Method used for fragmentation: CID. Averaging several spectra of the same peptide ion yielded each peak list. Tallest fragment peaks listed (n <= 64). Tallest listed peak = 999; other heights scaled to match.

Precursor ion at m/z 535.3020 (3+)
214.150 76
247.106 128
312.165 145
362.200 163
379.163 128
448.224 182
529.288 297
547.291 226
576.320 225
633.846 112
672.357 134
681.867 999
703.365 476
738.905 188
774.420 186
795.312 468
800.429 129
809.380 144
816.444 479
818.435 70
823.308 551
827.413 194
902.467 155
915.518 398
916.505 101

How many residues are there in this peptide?
It contains 14 residues.

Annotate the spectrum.
y12^2 (681.87), y7 (816.44), y6 (703.37), y8 (915.52), parent-H2O^3 (529.29), int(PNVHV) (547.29), y10^2 (576.32), int(PNVH) (448.22), y3 (362.20), b12^2 (672.36), a2 (214.15)

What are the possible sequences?
QLPNVHVLNQVTNK (near certain)

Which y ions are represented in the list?
y3, y6, y7, y8, y10 and y12.